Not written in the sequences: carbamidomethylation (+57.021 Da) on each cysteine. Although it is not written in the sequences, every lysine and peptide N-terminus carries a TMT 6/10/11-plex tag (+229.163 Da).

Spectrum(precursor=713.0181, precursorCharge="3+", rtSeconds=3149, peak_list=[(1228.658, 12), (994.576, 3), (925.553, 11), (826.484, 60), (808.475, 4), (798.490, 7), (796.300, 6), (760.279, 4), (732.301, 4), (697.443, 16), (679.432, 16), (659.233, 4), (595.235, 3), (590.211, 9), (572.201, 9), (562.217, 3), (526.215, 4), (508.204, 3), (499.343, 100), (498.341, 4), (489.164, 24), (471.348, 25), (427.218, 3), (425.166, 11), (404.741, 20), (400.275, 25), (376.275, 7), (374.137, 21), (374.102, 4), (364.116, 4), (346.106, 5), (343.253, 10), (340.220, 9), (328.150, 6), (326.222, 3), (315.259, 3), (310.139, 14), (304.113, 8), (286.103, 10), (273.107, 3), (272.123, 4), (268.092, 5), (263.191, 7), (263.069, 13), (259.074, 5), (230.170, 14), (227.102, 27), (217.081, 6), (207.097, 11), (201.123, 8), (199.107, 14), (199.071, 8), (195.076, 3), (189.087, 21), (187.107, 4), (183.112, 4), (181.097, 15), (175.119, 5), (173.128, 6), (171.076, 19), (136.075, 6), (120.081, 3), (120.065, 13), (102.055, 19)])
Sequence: LGVPTEVSTDIPEM[Oxidation]DTST (99%)
Mods: oxidation on M14 | Formula: C87[13C]4H150N19[15N]O36S | Precursor error: -1.0 ppm | Cleavages seen: 10 of 17 | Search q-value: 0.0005 | Observed mass: 2136.032 Da
Peak identities: y1 120.065 | y2 207.097 | y7 796.300 | b1 343.253 | b2 400.275 | b3 499.343 | b5 697.443 | b6 826.484 | b7 925.553 | b10 1228.658 | y1-18 102.055 | y2-18 189.087 | y7-64 732.301 | b5-18 679.432 | b6-18 808.475 | b8-18 994.576 | a1 315.259 | a3 471.348 | a6 798.490 | internal PT-18 181.097 | internal VS 187.107 | internal TD-18 199.071 | internal PT 199.107 | internal TD 217.081 | internal PE 227.102 | internal M[Oxidation]D 263.069 | internal STD-18 286.103 | internal STD 304.113 | internal PTE-18 310.139 | internal PTE 328.150 | internal M[Oxidation]DT-18 346.106 | internal M[Oxidation]DT 364.116 | internal PEM[Oxidation] 374.137 | internal VPTE 427.218 | internal PEM[Oxidation]D 489.164 | internal PEM[Oxidation]DT 590.211 | cleaved tag 230.170

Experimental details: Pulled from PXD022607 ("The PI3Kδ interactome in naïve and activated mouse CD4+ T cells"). Species: Mus musculus. Conditions of this sample: material: CD4+ T cell blasts; extract: streptavidin affinity purification; mixed: p110δ-AviTag vs control pull-down, unstimulated vs TCR-stimulated. Proteolysis: trypsin. Run on Q Exactive Plus, fragmented with HCD.